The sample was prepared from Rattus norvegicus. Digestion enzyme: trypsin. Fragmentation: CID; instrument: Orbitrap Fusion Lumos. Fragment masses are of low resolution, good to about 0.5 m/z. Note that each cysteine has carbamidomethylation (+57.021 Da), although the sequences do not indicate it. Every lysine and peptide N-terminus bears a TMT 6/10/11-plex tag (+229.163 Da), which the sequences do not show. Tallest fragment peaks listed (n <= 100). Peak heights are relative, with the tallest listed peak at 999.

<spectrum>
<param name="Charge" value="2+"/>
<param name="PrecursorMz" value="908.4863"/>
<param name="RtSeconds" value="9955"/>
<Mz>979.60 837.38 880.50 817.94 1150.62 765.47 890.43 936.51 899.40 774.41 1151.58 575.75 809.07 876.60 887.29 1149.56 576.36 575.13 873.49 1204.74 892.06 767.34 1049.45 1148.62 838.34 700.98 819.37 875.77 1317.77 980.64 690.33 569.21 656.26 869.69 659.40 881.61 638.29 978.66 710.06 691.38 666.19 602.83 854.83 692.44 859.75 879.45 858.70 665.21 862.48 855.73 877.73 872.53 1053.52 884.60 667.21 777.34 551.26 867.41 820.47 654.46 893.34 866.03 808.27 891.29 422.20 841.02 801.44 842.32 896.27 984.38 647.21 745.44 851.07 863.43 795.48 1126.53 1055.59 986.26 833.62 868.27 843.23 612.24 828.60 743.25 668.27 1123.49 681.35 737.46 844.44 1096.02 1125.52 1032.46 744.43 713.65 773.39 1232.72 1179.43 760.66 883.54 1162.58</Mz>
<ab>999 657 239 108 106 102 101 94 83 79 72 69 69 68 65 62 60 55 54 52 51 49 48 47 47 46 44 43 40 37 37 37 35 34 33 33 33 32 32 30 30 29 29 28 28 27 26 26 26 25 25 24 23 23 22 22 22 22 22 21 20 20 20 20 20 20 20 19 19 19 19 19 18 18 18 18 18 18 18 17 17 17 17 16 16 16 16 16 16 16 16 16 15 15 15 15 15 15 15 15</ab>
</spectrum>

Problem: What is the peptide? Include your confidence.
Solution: GHTEIIVPQLTESY
Confidence in the match: high

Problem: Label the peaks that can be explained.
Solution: 654.46 -> b4 | 765.47 -> y13++ | 767.34 -> b5 | 817.94 -> b13++ | 819.37 -> y7-H2O | 837.38 -> y7 | 838.34 -> y7 13C | 862.48 -> b6-H2O | 863.43 -> b6-H2O 13C | 880.50 -> b6 | 881.61 -> b6 13C | 899.40 -> prec-H2O++ | 936.51 -> y8 | 979.60 -> b7 | 980.64 -> b7 13C | 1049.45 -> y9 | 1204.74 -> b9 | 1317.77 -> b10

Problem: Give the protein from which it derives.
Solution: Ubiquitin-like modifier activating enzyme 6 (Uba6, A0ABK0LTY5), residues 862 to 875.

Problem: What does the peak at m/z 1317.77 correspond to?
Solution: m/z 1317.77 is labelled b10, which refers to the first 10 residues (GHTEIIVPQL), charge 1+.

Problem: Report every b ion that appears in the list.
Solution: b4, b5, b6, b7, b9, b10 and b13.

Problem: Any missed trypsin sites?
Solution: No site was missed.